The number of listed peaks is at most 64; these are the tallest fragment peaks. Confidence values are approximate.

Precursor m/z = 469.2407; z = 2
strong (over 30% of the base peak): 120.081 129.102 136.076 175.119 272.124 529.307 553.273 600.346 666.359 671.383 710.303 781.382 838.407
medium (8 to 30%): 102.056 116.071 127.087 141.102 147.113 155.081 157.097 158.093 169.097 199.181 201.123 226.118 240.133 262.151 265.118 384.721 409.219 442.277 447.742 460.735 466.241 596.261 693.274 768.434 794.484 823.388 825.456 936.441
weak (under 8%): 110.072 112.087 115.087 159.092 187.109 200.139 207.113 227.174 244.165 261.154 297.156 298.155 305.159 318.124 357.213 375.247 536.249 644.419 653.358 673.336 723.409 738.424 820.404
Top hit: VGDISGSFR [0.99]
Chemical formula: C40H64N12O14
Monoisotopic mass: 936.4665 Da
Precursor mass error: +0.4 ppm
Cleavages seen: 7 of 8
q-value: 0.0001
Residues whose order the peaks leave open: S7-F8
Matched peaks: 175.119 y1, 409.219 y3, 466.241 y4, 553.273 y5, 666.359 y6, 781.382 y7, 838.407 y8, 157.097 b2, 272.124 b3, 158.093 y1-NH3, 305.159 y2-NH3, 536.249 y5-NH3, 129.102 a2, 201.123 internal IS, 112.087 imm R-NH3, 120.081 imm F

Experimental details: Protein cleavage by trypsin. The spectra were recorded on Q Exactive.